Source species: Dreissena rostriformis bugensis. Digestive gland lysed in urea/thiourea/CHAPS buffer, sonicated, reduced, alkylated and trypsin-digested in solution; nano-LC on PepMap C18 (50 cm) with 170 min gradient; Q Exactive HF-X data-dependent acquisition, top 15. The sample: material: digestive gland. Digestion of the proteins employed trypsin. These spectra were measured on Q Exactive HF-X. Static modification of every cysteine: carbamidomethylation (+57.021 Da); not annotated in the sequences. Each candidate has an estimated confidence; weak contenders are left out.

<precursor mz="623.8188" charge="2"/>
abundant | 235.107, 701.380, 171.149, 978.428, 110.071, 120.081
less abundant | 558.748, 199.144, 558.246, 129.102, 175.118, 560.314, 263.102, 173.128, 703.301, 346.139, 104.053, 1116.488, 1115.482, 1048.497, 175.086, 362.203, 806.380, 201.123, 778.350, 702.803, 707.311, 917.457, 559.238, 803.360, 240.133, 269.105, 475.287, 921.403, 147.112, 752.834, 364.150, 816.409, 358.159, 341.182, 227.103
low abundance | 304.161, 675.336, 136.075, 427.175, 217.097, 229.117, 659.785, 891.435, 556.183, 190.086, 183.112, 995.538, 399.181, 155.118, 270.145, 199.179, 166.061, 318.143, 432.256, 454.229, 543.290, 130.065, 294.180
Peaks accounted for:
147.112: y1 +K
362.203: y3 +NT
475.287: y4 +I
701.380: y6 +PE
816.409: y7 +D
917.457: y8 +T
1048.497: y9 +M
199.144: b2 +VV
129.102: y1-H2O
171.149: a2
454.229: PEIN internal
104.053: immonium M
Top candidate: VVMTDPEINTK (prob. 0.99)
Mass error: -3.6 ppm | Bond coverage: 7 of 10 | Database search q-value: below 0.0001